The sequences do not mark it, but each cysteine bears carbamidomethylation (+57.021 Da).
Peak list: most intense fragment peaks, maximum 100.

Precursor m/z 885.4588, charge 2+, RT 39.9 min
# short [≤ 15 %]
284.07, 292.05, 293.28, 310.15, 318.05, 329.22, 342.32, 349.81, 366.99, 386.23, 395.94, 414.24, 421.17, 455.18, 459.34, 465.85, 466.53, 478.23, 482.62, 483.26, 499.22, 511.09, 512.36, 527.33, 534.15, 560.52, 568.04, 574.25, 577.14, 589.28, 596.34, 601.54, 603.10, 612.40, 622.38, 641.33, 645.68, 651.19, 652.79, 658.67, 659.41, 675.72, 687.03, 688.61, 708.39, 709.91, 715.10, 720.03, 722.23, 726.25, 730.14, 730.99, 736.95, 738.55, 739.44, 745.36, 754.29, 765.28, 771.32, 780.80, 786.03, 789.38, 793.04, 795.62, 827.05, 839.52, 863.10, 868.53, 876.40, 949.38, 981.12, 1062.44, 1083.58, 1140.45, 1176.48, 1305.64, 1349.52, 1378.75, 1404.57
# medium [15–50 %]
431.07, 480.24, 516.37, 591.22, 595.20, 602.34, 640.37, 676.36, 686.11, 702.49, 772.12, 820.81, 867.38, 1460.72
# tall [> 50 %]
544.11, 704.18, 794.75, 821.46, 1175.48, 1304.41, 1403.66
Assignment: IAVHPGDVCLIEVGQY
Confidence: 0.90
Mods: only the fixed ones | Chemical formula: C79H124N20O24S | Theoretical neutral mass: 1768.8818 Da | Share of listed intensity explained: 42% | Cleavages seen: 10 of 15 | Protein: Cupin domain protein (CLNEO_21550, A0A136WDP8) | Precursor neutral mass: 1768.903 Da | Cleavage: one end was not made by the enzyme | Residues whose order the peaks leave open: I1-V3, P5-V8
Explained peaks: 310.15 [y2+], 366.99 [y3+], 595.20 [y5+], 708.39 [y6+], 821.46 [y7+], 1349.52 [y12+], 284.07 [b3+], 421.17 [b4+], 789.38 [b8+], 949.38 [b9+], 1062.44 [b10+], 1175.48 [b11+], 1304.41 [b12+], 652.79 [b12++], 1403.66 [b13+], 702.49 [b13++], 1460.72 [b14+], 730.99 [b14++], 794.75 [b15++], 292.05 [y2-H2O+], 577.14 [y5-H2O+], 771.32 [b8-H2O+], 1176.48 [b11+ 13C], 1404.57 [b13+ 13C]

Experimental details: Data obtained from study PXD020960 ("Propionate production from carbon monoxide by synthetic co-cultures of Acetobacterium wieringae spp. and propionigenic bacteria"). The study covers Acetobacterium wieringae and Anaerotignum neopropionicum DSM 3847. Experimental condition: strain: Acetobacterium wieringae strain JM + Anaerotignum neopropionicum DSM 3847; material: cell pellet; treatment: carbon monoxide with 20 mM acetate; medium: basal medium with 1 mM formate, 0.1 g/L yeast extract, 20 mM acetate, CO/N2/CO2 (50:30:20) headspace; time: day 15; extract: SDS lysate, in-gel trypsin digest; fraction: gel slice 3. Peptides were produced with trypsin as the protease. Fragmentation by CID; spectra measured on LTQ Orbitrap. Expect fragment mass errors of up to 0.5 m/z.